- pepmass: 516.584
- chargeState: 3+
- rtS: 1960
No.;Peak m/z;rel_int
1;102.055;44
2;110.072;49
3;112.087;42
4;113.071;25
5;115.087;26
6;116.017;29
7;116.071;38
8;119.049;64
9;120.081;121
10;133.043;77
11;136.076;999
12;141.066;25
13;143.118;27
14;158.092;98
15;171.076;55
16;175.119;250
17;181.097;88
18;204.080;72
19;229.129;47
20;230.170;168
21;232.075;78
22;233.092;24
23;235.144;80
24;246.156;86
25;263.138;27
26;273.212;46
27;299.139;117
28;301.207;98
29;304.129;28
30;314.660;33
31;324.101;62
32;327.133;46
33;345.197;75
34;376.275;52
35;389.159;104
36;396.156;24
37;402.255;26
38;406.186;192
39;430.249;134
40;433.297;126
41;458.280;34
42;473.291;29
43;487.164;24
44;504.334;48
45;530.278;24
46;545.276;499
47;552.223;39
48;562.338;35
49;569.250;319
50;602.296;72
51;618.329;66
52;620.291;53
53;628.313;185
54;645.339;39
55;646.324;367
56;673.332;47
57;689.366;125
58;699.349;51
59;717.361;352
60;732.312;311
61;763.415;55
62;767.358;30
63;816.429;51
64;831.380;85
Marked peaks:
175.12: y1 +R
246.16: y2 +A
406.19: y3 +C[Carbamidomethyl]
569.25: y4 +Y
732.31: y5 +Y
831.38: y6 +V
301.21: b1 +[TMT6plex]-A
430.25: b2 +E
545.28: b3 +D
646.32: b4 +T
717.36: b5 +A
816.43: b6 +V
158.09: y1-NH3
229.13: y2-NH3
389.16: y3-NH3
552.22: y4-NH3
628.31: b4-H2O
699.35: b5-H2O
273.21: a1
402.26: a2
618.33: a4
689.37: a5
204.08: int. C[Carbamidomethyl]A-CO
232.08: int. C[Carbamidomethyl]A
235.14: int. VY-CO
263.14: int. VY
299.14: int. YY-CO
324.10: int. YC[Carbamidomethyl]
327.13: int. YY
487.16: int. YYC[Carbamidomethyl]
102.06: immonium E
112.09: immonium R-NH3
133.04: immonium C(cam)
136.08: immonium Y
230.17: whole tag
What it could be:
#1 [TMT6plex]-AEDTAVYYC[Carbamidomethyl]AR, very high
Intensity explained: 80% | Cleavages seen: 10 of 10 | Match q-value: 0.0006 | Stretches of unproven order: none

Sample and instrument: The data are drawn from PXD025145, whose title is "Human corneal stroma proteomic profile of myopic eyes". The biological material was derived from Homo sapiens. Recorded for this sample: run type: fraction series; material: corneal stroma tissue (surgical lenticule); clinical group: myopia; tmt channels: low myopia (3 pools) and high myopia (3 pools); fraction: fraction 2. The protease used was trypsin. The instrument was Q Exactive, and the fragmentation method was HCD.